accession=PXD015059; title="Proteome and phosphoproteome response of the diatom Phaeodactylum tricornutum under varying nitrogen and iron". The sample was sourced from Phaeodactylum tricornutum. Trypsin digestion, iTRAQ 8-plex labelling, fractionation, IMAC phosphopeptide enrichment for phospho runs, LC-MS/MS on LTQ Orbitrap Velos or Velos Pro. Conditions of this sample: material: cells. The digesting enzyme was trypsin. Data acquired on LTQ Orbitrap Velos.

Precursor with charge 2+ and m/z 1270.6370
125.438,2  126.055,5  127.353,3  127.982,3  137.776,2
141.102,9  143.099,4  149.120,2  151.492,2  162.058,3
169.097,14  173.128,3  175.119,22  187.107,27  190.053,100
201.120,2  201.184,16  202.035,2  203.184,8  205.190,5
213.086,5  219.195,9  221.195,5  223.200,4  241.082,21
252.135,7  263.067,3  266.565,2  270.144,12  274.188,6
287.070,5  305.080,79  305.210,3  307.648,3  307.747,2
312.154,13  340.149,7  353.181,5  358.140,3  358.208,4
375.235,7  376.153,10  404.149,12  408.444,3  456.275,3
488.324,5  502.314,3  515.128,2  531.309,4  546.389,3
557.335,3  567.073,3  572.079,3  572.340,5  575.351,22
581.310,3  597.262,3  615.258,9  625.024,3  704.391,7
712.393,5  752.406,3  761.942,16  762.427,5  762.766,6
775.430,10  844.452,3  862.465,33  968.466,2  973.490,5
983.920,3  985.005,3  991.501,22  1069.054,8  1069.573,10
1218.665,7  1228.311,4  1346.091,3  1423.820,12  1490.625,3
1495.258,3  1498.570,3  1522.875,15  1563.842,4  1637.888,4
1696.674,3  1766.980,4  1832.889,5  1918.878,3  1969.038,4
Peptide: [Acetyl]-M[Oxidation]DVPATTEDVK[iTRAQ8plex]ESAESITVR
Assignment confidence: firm
Mods: acetylation on the N-terminus, oxidation on M1 and an iTRAQ 8-plex tag on K11
Monoisotopic mass: 2539.2630 Da
Cleavages seen: 16 of 19
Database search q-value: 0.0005
Protein's organism: Phaeodactylum tricornutum
Order taken from the database: P4-A5, T6-E8
Ions assigned: y1+ +R 175.119; y2+ +V 274.188; y3+ +T 375.235; y4+ +I 488.324; y5+ +S 575.351; y6+ +E 704.391; y7+ +A 775.430; y8+ +S 862.465; y9+ +E 991.501; y10+ +K[iTRAQ8plex] 1423.820; y11+ +V 1522.875; y11++ 761.942; y12+ +D 1637.888; y15+ +TTE 1969.038; y17++ +PA 1069.054; b1+ +[Acetyl]-M[Oxidation] 190.053; b2+ +D 305.080; b3+ +V 404.149; y3-NH3+ 358.208; y5-H2O+ 557.335; y8-H2O+ 844.452; y9-H2O+ 973.490; b2-CH4SO+ 241.082; b2-H2O+ 287.070; b3-CH4SO+ 340.149; a1+ 162.058; a3+ 376.153; internal-PA-CO 141.102; internal-PA 169.097; internal-PAT-H2O 252.135; internal-PAT 270.144; internal-DVP 312.154; internal-PATTED 615.258; tag ion 305.210